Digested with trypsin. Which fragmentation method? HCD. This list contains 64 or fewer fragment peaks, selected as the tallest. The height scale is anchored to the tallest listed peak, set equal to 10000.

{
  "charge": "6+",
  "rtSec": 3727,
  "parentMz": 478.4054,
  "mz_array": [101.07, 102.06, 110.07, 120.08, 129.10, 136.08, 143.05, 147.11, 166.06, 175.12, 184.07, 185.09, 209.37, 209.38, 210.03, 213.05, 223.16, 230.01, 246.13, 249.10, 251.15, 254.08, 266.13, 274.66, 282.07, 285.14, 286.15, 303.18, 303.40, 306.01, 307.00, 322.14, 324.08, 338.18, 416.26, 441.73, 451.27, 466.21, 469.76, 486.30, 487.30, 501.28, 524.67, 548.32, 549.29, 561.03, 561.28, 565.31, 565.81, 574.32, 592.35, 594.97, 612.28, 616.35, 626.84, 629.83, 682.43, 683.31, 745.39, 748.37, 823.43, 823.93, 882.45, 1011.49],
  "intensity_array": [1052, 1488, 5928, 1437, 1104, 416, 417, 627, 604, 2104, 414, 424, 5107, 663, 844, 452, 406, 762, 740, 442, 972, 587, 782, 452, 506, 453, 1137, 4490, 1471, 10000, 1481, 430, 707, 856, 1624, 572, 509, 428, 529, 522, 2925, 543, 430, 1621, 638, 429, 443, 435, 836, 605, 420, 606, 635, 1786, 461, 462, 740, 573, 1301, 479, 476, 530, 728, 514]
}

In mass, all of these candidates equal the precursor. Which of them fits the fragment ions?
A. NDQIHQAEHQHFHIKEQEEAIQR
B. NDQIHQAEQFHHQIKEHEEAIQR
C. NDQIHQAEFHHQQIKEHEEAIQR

(C)
The b and y ions that match come to 6 for A, 10 for B and 13 for C.

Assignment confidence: near certain
Annotation:
101.07 Imm-Q
102.06 Imm-E
110.07 Imm-H
120.08 Imm-F
175.12 y1
213.05 b2-NH3
286.15 y2-NH3
303.18 y2
416.26 y3
441.73 y7 2+
466.21 internal HQAE
487.30 y4
549.29 y13 3+
594.97 y14 3+
616.35 y5
626.84 y10 2+
745.39 y6
823.43 y13 2+
823.93 y13 2+ 13C
882.45 y7
1011.49 y8